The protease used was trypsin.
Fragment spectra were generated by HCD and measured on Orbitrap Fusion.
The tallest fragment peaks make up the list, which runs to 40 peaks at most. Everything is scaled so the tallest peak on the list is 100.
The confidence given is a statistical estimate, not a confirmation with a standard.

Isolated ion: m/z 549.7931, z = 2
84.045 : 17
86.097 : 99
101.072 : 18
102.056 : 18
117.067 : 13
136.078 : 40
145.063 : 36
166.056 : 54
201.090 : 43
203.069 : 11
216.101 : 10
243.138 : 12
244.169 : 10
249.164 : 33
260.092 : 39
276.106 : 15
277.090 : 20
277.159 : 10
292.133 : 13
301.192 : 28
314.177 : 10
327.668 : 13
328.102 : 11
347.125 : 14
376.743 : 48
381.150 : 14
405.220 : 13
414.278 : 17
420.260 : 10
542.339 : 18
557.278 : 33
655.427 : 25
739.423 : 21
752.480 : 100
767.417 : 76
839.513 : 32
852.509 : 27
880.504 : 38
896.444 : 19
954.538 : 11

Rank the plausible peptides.
#1 SGDSPLQLGPK 99%

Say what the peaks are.
y2 244.169; y3 301.192; y4 414.278; y5 542.339; y6 655.427; y7 752.480; y7^2+ 376.743; y8 839.513; y8^2+ 420.260; y9 954.538; b2 145.063; b3 260.092; b4 347.125; a2 117.067; internal DS 203.069; Imm-Q-17 84.045; Imm-L/I 86.097; Imm-Q 101.072

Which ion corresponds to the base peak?
At m/z 752.480: y7, corresponding to the last 7 residues (PLQLGPK), charge 1+.

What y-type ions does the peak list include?
y2, y3, y4, y5, y6, y7, y8 and y9.

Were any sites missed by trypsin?
Count: 0.